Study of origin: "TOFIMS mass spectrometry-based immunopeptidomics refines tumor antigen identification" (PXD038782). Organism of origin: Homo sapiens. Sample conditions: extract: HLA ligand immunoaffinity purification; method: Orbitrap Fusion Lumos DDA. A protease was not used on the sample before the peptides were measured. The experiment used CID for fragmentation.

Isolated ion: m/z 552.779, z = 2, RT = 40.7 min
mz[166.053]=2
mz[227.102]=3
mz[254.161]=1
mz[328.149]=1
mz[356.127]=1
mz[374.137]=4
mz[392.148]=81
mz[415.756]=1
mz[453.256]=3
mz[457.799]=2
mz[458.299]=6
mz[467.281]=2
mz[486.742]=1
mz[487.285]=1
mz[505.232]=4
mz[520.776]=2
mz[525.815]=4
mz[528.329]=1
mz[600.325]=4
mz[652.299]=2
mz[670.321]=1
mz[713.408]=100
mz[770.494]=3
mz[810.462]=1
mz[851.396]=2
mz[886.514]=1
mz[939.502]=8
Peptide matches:
  RPAQFLPEM[Oxidation] 99%
Modified residues: oxidation on M9
Formula: C49H77N13O14S
Monoisotopic mass: 1103.5434 Da
Matched intensity: 90%
Bond coverage: 6 of 8
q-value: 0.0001
Protein's organism: Homo sapiens
Neutral mass: 1103.543 Da
Peak labels: 166.053 = y1, 392.148 = y3, 505.232 = y4, 652.299 = y5, 851.396 = y7, 254.161 = b2, 453.256 = b4, 600.325 = b5, 713.408 = b6, 810.462 = b7, 939.502 = b8, 328.149 = y3-64, 374.137 = y3-18, 520.776 = precursor-64^2+, 227.102 = internal PE